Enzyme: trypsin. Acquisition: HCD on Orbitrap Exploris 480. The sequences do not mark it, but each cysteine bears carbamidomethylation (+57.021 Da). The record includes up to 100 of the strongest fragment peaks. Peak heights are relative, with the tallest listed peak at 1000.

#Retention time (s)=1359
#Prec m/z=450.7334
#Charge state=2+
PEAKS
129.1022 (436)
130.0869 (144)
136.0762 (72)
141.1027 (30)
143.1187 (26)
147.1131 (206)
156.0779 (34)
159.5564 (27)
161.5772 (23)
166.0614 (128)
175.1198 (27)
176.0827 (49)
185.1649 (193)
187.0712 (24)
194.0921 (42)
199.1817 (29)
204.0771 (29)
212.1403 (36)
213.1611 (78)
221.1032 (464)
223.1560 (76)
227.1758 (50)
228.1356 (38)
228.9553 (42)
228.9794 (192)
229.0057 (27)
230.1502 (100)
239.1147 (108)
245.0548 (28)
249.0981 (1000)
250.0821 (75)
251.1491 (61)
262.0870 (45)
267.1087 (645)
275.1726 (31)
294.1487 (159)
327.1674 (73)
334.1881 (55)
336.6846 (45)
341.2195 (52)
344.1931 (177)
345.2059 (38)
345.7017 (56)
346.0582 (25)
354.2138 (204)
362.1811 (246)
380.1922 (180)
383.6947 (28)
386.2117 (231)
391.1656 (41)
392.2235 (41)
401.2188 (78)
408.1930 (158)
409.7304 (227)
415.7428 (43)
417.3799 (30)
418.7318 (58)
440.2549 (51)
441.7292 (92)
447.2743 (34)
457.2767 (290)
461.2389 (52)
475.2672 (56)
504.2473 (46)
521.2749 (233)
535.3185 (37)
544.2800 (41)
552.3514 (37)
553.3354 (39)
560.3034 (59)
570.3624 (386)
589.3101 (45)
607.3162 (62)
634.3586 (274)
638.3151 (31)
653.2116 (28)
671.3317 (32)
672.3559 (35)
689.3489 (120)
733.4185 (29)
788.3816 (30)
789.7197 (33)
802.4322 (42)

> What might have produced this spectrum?
EHILNM[Oxidation]K (firm)

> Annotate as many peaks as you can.
129.1022 y1-H2O, 130.0869 y1-NH3, 147.1131 y1, 199.1817 int IL-CO, 223.1560 int HI-CO, 227.1758 int IL, 228.1356 int LN, 230.1502 y2-CH4SO, 239.1147 a2, 249.0981 b2-H2O, 251.1491 int HI, 262.0870 int NM[Oxidation], 267.1087 b2, 294.1487 y2, 341.2195 int ILN, 344.1931 y3-CH4SO, 354.2138 y6-CH4SO(2+), 362.1811 b3-H2O, 380.1922 b3, 386.2117 y6(2+), 391.1656 y3-NH3, 408.1930 y3, 418.7318 precursor-CH4SO(2+), 441.7292 precursor-H2O(2+), 457.2767 y4-CH4SO, 475.2672 b4-H2O, 504.2473 y4-NH3, 521.2749 y4, 570.3624 y5-CH4SO, 589.3101 b5-H2O, 607.3162 b5, 634.3586 y5
Probable second peptide in the scan: VLEVGEQK, 2+, precursor 451.25. Ions: 213.1611 b2, 275.1726 y2, 461.2389 y4, 560.3034 y5, 689.3489 y6, 802.4322 y7